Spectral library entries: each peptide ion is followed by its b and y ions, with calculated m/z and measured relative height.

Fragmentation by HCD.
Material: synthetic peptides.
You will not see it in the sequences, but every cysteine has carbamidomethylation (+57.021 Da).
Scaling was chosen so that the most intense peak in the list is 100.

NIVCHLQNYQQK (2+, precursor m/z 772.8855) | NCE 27
147.1128 (15) (y1)
228.1343 (64) (b2)
275.1714 (25) (y2)
327.2027 (32) (b3)
403.2299 (14) (y3)
487.2333 (11) (b4)
529.7725 (18) (y8^2)
566.2933 (14) (y4)
571.7742 (7) (b9^2)
609.7878 (48) (y9^2)
624.2922 (24) (b5)
635.8035 (3) (b10^2)
659.3221 (100) (y10^2)
680.3362 (25) (y5)
699.8328 (7) (b11^2)
715.8641 (12) (y11^2)
737.3763 (28) (b6)
808.3948 (34) (y6)
865.4349 (21) (b7)
921.4789 (33) (y7)
979.4778 (16) (b8)
1058.5377 (41) (y8)
1142.5411 (23) (b9)
1218.5684 (55) (y9)
1270.5997 (26) (b10)
1317.6368 (32) (y10)
1398.6583 (9) (b11)

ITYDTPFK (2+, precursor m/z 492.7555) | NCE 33
147.1128 (22) (y1)
215.1390 (26) (b2)
294.1812 (17) (y2)
391.2340 (100) (y3)
492.2816 (55) (y4)
607.3086 (28) (y5)
770.3719 (80) (y6)
871.4196 (80) (y7)

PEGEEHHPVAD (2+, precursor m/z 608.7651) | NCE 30
134.0448 (13) (y1)
205.0819 (18) (y2)
227.1026 (41) (b2)
284.1241 (8) (b3)
401.2031 (52) (y4)
408.6672 (32) (b7^2)
413.1667 (15) (b4)
457.1936 (29) (b8^2)
495.7174 (13) (y9^2)
506.7278 (100) (b9^2)
538.2620 (18) (y5)
542.2463 (54) (b10^2)
679.2682 (24) (b6)
804.3635 (11) (y7)
816.3271 (62) (b7)
990.4276 (45) (y9)
1119.4701 (20) (y10)

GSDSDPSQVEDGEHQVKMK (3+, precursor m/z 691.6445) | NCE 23
145.0608 (5) (b2)
260.0877 (5) (b3)
347.1198 (6) (b4)
462.1467 (18) (b5)
600.7875 (2) (y10^2)
650.3217 (3) (y11^2)
757.8670 (4) (y13^2)
806.3934 (100) (y14^2)
863.9069 (23) (y15^2)
907.4229 (22) (y16^2)
964.9363 (24) (y17^2)

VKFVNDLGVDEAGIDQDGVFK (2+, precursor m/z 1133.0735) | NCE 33
147.1128 (29) (y1)
228.1707 (69) (b2)
294.1812 (76) (y2)
375.2391 (92) (b3)
450.2711 (100) (y4)
474.3075 (10) (b4)
565.2980 (35) (y5)
588.3504 (12) (b5)
693.3566 (82) (y6)
703.3774 (42) (b6)
808.3835 (73) (y7)
816.4614 (33) (b7)
873.4828 (23) (b8)
921.4677 (11) (y8)
972.5513 (21) (b9)
978.4891 (68) (y9)
1049.5262 (56) (y10)
1083.5393 (8) (y20^2)
1087.5782 (23) (b10)
1178.5688 (52) (y11)
1287.6580 (10) (b12)
1293.5957 (60) (y12)
1392.6642 (26) (y13)
1449.6857 (61) (y14)
1562.7697 (24) (y15)
1791.8396 (9) (y17)

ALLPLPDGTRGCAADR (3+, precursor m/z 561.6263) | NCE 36
175.1190 (25) (y1)
185.1284 (34) (b2)
298.2125 (3) (b3)
482.2249 (65) (y9^2)
539.7383 (7) (y10^2)
588.2647 (78) (y11^2)
644.8068 (12) (y12^2)
649.2722 (7) (y6)
693.3331 (100) (y13^2)
749.8752 (11) (y14^2)

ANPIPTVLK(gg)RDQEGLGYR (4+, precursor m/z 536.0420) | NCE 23
186.0873 (31) (b2)
283.1401 (1) (b3)
395.2037 (3) (y3)
396.2242 (1) (b4)
483.5917 (3) (y11^3)
508.2878 (1) (y4)
547.2729 (2) (y9^2)
550.2971 (1) (y13^3)
565.3093 (2) (y5)
582.6479 (91) (y14^3)
582.9881 (80) (b15^3)
620.3427 (7) (y15^3)
652.6935 (100) (y16^3)
668.3419 (5) (y10^2)
690.7079 (1) (y17^3)
694.3519 (3) (y6)
724.8839 (6) (y11^2)
774.4181 (2) (y12^2)
824.9419 (1) (y13^2)
873.4683 (83) (y14^2)
873.9785 (72) (b15^2)

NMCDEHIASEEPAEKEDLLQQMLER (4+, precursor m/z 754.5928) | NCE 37
175.1190 (81) (y1)
246.0907 (15) (b2)
304.1616 (23) (y2)
406.1213 (8) (b3)
417.2456 (58) (y3)
548.2861 (77) (y4)
676.3447 (88) (y5)
701.8716 (19) (y11^2)
766.3929 (8) (y12^2)
787.2498 (23) (b6)
789.3934 (8) (y20^3)
804.4033 (100) (y6)
850.4378 (50) (y14^2)
900.3339 (12) (b7)
917.4873 (54) (y7)
1022.9964 (8) (y17^2)
1030.5714 (46) (y8)
1058.5150 (15) (y18^2)
1145.5983 (46) (y9)
1187.4456 (8) (b10)
1274.6409 (58) (y10)
1316.4882 (15) (b11)
1402.7358 (19) (y11)
1531.7784 (8) (y12)
1699.8683 (12) (y14)

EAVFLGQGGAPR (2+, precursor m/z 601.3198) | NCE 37
175.1190 (9) (y1)
201.0870 (49) (b2)
272.1717 (9) (y2)
300.1554 (19) (b3)
400.2303 (4) (y4)
447.2238 (3) (b4)
457.2518 (20) (y5)
585.3104 (10) (y6)
642.3318 (100) (y7)
755.4158 (48) (y8)
902.4843 (62) (y9)
1001.5527 (10) (y10)